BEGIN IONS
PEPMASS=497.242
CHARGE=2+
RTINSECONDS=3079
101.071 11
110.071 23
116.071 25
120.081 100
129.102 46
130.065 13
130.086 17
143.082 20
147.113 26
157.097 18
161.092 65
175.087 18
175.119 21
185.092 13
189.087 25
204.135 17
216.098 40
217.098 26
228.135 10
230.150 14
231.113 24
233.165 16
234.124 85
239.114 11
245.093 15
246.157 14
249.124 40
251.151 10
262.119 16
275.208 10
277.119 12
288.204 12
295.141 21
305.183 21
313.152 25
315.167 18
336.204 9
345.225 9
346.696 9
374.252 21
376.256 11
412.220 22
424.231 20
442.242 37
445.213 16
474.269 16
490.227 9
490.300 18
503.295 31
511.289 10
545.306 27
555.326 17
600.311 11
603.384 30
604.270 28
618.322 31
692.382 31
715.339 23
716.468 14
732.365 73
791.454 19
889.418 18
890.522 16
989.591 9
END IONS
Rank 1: NFNDEARK
Reliability: 0.99
Formula: C41H64N14O15
Monoisotopic mass: 992.4676 Da
Organism: Fusobacterium nucleatum
Order not shown by the fragments: N1-F2, A6-R7
Assignments:
mz,ion
147.113,y1
374.252,y3
503.295,y4
618.322,y5
732.365,y6
262.119,b2
129.102,y1-H2O
130.086,y1-NH3
600.311,y5-H2O
715.339,y6-NH3
245.093,b2-NH3
234.124,a2
120.081,immonium F

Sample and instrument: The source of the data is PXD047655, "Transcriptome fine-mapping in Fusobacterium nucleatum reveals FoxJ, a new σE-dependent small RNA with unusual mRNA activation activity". Origin (species): Fusobacterium nucleatum subsp. nucleatum ATCC 23726. Sample details: strain: ATCC 23726; material: cells; genome: NZ_CP028109.1. Proteins were proteolysed with trypsin. Fragmentation by HCD; spectra measured on Orbitrap Fusion.